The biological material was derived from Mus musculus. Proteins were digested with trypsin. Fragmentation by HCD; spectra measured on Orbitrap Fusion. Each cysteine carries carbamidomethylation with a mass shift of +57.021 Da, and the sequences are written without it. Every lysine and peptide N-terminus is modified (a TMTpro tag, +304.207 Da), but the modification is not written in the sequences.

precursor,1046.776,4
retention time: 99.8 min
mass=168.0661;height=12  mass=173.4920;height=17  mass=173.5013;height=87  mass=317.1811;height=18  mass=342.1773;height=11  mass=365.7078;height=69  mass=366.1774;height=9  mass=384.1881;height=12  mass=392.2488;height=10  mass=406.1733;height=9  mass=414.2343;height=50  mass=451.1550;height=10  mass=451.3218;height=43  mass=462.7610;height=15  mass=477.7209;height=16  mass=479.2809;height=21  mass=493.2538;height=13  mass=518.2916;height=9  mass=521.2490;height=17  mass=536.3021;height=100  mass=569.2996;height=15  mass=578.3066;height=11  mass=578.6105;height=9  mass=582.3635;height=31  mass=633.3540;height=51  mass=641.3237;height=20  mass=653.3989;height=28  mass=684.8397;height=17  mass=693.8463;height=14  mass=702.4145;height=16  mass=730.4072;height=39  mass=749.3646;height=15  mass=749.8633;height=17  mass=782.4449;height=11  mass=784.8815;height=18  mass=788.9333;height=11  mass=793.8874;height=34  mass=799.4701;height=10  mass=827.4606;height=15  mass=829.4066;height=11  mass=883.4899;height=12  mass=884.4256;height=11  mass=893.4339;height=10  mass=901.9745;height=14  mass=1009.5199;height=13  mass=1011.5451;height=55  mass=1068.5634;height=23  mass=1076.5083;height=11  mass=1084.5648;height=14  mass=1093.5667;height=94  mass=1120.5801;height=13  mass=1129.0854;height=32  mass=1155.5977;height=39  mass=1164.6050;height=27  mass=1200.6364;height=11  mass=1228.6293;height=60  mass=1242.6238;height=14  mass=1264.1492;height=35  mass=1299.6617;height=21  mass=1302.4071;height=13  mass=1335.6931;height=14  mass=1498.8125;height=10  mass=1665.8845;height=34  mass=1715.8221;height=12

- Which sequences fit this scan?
  SSGPPPPSGSSGSEAAAGAAAPASQHPATGTGAVQTEAMK
Certainty: near certain, 99%

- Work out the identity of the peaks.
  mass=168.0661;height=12[unassigned]  mass=173.4920;height=17[unassigned]  mass=173.5013;height=87[unassigned]  mass=317.1811;height=18[unassigned]  mass=342.1773;height=11[unassigned]  mass=365.7078;height=69[unassigned]  mass=366.1774;height=9[unassigned]  mass=384.1881;height=12[int. PASQ]  mass=392.2488;height=10[b1]  mass=406.1733;height=9[unassigned]  mass=414.2343;height=50[unassigned]  mass=451.1550;height=10[unassigned]  mass=451.3218;height=43[y1]  mass=462.7610;height=15[unassigned]  mass=477.7209;height=16[unassigned]  mass=479.2809;height=21[b2]  mass=493.2538;height=13[unassigned]  mass=518.2916;height=9[b3-H2O]  mass=521.2490;height=17[int. PASQH]  mass=536.3021;height=100[b3]  mass=569.2996;height=15[unassigned]  mass=578.3066;height=11[unassigned]  mass=578.6105;height=9[unassigned]  mass=582.3635;height=31[y2]  mass=633.3540;height=51[b4]  mass=641.3237;height=20[unassigned]  mass=653.3989;height=28[y3]  mass=684.8397;height=17[unassigned]  mass=693.8463;height=14[unassigned]  mass=702.4145;height=16[a5]  mass=730.4072;height=39[b5]  mass=749.3646;height=15[unassigned]  mass=749.8633;height=17[unassigned]  mass=782.4449;height=11[y4]  mass=784.8815;height=18[unassigned]  mass=788.9333;height=11[unassigned]  mass=793.8874;height=34[unassigned]  mass=799.4701;height=10[a6]  mass=827.4606;height=15[b6]  mass=829.4066;height=11[unassigned]  mass=883.4899;height=12[y5]  mass=884.4256;height=11[unassigned]  mass=893.4339;height=10[unassigned]  mass=901.9745;height=14[y15(2+)]  mass=1009.5199;height=13[y17(2+)]  mass=1011.5451;height=55[b8]  mass=1068.5634;height=23[b9]  mass=1076.5083;height=11[unassigned]  mass=1084.5648;height=14[y19-H2O(2+)]  mass=1093.5667;height=94[y19(2+)]  mass=1120.5801;height=13[y20-NH3(2+)]  mass=1129.0854;height=32[y20(2+)]  mass=1155.5977;height=39[b10]  mass=1164.6050;height=27[y21(2+)]  mass=1200.6364;height=11[unassigned]  mass=1228.6293;height=60[y23(2+)]  mass=1242.6238;height=14[b11]  mass=1264.1492;height=35[y24(2+)]  mass=1299.6617;height=21[b12]  mass=1302.4071;height=13[unassigned]  mass=1335.6931;height=14[unassigned]  mass=1498.8125;height=10[unassigned]  mass=1665.8845;height=34[y14]  mass=1715.8221;height=12[unassigned]

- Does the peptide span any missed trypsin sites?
  Missed cleavages: none.

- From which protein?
  Caprin-1 (Caprin1, Q60865), residues 14 to 53; the same sequence is also encoded elsewhere (other genes: 1).